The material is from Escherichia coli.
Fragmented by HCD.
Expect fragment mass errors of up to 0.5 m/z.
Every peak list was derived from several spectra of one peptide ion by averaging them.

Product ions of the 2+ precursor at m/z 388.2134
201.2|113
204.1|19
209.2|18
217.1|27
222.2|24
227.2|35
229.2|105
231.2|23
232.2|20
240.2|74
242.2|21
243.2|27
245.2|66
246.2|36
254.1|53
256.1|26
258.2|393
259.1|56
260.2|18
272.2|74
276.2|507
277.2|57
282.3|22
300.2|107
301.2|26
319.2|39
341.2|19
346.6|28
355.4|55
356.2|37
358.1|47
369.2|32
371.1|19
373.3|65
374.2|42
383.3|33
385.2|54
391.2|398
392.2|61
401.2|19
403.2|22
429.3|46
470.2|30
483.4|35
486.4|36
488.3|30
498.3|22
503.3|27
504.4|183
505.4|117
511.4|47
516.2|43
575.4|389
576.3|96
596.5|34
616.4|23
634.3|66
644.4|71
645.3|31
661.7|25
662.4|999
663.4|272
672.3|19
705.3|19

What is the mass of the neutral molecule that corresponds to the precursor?
774.412 Da; that is (m/z − 1.00728) times 2.

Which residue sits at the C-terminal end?
Lysine (K).

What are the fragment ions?
201.2: b(2), 258.2: y(2)-H2O, 272.2: b(3), 276.2: y(2), 385.2: b(4), 391.2: y(3), 392.2: y(3) isotope, 486.4: y(4)-H2O, 504.4: y(4), 575.4: y(5), 576.3: y(5) isotope, 644.4: y(6)-H2O, 662.4: y(6), 663.4: y(6) isotope

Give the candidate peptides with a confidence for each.
1. ISALDEK - high

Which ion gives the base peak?
The peak at m/z 662.4 comes from y(6), that is, the last 6 residues (SALDEK), charge 1+.